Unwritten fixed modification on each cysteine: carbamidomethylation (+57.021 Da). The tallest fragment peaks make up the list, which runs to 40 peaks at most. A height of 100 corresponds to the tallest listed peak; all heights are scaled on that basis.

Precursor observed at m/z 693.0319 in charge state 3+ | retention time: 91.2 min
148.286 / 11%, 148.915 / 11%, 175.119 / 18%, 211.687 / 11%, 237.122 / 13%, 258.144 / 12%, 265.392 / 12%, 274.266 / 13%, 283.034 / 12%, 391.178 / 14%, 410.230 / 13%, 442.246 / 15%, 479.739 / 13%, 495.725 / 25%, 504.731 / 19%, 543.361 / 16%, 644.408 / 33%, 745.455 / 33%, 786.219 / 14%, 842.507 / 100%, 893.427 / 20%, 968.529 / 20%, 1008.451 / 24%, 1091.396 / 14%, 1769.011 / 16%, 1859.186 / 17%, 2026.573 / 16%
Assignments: 175.119 y1 | 258.144 internal TGV | 495.725 b8-H2O^2 | 504.731 b8^2 | 543.361 y5 | 644.408 y6 | 745.455 y7 | 842.507 y8 | 893.427 b7 | 1008.451 b8
Proposed sequence: EHHQTFLDLNPTTGVIVR
Est. probability: 0.90
Mods: none | Monoisotopic mass: 2076.0752 Da | Mass error: -0.7 ppm | Intensity explained: 56% | Bond coverage: 7 of 17 | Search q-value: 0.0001 | Protein: Lysosome membrane protein 2-like (LOC115592573, A0A671V3F1) | Location: 366-383 | Species: Sparus aurata | Precursor neutral mass: 2076.074 Da

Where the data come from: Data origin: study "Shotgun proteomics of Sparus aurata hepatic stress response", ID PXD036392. Sample source (organism): Sparus aurata. Sample conditions: material: liver; trial: overcrowding; time: 54 days. Digestion protease: trypsin. Spectrometer: Q Exactive.